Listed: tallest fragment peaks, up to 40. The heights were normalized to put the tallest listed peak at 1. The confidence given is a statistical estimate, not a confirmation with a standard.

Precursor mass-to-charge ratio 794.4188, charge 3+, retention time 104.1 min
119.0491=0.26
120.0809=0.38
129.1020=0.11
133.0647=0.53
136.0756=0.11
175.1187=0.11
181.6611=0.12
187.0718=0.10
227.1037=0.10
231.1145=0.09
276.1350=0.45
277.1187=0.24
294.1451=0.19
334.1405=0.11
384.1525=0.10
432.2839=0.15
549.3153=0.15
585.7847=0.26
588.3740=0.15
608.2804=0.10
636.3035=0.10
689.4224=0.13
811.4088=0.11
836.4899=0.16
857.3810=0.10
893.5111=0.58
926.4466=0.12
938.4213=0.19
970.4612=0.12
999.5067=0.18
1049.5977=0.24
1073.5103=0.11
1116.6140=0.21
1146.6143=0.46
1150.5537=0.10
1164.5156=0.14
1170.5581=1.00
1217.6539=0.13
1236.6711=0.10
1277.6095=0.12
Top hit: IGQDAVTTAAAFGEGVGFTGVALTK
Confidence in the match: 90%
Monoisotopic mass: 2380.2274 Da; Precursor error: +3.0 ppm; Explained intensity: 34%; Bond coverage: 7 of 24; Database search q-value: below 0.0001; Protein match: Signal recognition particle protein (ffh, P9WGD7)
Labelled peaks:
120.0809  imm F
129.1020  y1-18
276.1350  AFG internal
334.1405  FGE internal
432.2839  y4
588.3740  y6
689.4224  y7
836.4899  y8
893.5111  y9
999.5067  b11
1049.5977  y11
1217.6539  y13-18
Likely also present: SGSSTPFDFDGFLGR/2 at m/z 795.37, with y1 175.1187, y5 549.3153, y7 811.4088, y9 1073.5103, y10 1170.5581

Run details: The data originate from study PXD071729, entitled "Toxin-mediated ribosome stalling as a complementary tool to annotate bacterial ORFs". This one is from Mycobacterium tuberculosis H37Rv. Digestion protease: trypsin. Tandem mass spectra were obtained on Orbitrap Eclipse.